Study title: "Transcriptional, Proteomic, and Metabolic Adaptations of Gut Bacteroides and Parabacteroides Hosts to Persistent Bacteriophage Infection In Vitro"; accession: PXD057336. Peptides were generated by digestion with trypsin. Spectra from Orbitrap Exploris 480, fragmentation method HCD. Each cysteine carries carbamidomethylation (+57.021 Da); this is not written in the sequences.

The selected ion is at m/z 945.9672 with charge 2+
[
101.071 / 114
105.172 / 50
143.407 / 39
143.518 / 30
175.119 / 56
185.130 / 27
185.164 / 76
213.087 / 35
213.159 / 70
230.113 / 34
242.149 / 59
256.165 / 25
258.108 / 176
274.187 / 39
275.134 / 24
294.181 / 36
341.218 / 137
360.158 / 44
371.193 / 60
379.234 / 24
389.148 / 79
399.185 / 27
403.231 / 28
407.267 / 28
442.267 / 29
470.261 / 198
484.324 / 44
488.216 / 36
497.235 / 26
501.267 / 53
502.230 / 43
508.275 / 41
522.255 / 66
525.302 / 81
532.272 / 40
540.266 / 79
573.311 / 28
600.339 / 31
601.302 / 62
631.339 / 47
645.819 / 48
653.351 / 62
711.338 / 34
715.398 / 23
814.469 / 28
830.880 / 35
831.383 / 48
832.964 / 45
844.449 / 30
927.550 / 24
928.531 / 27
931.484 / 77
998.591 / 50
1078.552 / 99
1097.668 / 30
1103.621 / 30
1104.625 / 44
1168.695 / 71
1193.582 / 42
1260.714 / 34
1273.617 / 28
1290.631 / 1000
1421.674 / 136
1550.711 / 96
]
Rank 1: VLQEMPDFSNVVEEVR
Assignment confidence: confident
Formula: C82H131N21O28S
Theoretical neutral mass: 1889.9193 Da
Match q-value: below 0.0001
Neutral mass: 1889.920 Da
Ions assigned: 101.071 is imm. Q, 175.119 is y1, 185.164 is a2, 213.087 is int(PD), 213.159 is b2, 230.113 is int(QE-28), 242.149 is int(LQ), 258.108 is int(QE), 274.187 is y2, 341.218 is b3, 360.158 is int(PDF), 371.193 is int(LQE), 389.148 is int(QEM), 403.231 is y3, 442.267 is a4, 470.261 is b4, 502.230 is int(LQEM), 532.272 is y4, 601.302 is b5, 631.339 is y5, 645.819 is y11^2+, 711.338 is y12^2+, 830.880 is y14-18^2+, 831.383 is y14-17^2+, 844.449 is y7, 931.484 is y8, 1078.552 is y9, 1193.582 is y10, 1290.631 is y11, 1421.674 is y12, 1550.711 is y13
Further peaks fit a co-eluting peptide: INPADNVAVAIVTLPAGEK, 2+, precursor 946.53. Ions: 501.267 is y5, 715.398 is y7, 814.469 is y8, 927.550 is y9, 998.591 is y10, 1168.695 is y12